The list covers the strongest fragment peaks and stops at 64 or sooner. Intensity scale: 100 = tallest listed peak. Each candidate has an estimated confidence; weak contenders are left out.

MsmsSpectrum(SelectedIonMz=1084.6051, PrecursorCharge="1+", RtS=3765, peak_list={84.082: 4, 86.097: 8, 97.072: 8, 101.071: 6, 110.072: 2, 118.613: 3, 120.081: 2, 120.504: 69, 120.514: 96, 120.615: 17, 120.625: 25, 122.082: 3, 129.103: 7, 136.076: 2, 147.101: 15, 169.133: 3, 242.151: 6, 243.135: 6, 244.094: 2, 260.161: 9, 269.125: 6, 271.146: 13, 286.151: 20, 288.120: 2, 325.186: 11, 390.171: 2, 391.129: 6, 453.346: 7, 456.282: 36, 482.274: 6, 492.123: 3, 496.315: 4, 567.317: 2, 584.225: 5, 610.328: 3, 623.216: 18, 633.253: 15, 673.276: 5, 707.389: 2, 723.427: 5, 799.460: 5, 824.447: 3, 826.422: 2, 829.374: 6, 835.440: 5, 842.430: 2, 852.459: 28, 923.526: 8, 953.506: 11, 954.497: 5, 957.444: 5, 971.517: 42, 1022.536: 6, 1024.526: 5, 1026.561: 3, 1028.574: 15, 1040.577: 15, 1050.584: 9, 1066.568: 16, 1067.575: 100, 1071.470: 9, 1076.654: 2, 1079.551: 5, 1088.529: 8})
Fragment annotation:
799.460  y7
286.151  b2
482.274  b4
610.328  b5
852.459  b7
953.506  b8
835.440  b7-NH3
1067.575  parent-NH3
325.186  internal PVQ
567.317  internal PVQLE
86.097  imm(L/I)
101.071  imm(Q)
Best hit: REPVQLETL [99%]
PTMs: none
Error: +5.0 ppm
Share of listed intensity explained: 26%
Cleavages seen: 5 of 8
Protein match: Small nuclear ribonucleoprotein Sm D1 (SNRPD1, P62314)
Residues: 50-58
Observed mass: 1083.598 Da
Order taken from the database: R1-E2, P3-V4, L6-E7

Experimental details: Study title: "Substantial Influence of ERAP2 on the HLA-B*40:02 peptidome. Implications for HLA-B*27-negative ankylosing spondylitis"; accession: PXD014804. The sample was taken from Homo sapiens. Recorded for this sample: strain: HMy2.C1R transfected with HLA-B*40:02; material: B lymphoblastoid cells; extract: HLA class I-bound peptides (W6/32 immunoaffinity, acid elution). The peptides were not produced by a protease digestion step. Mass spectrometer Q Exactive, fragmentation HCD.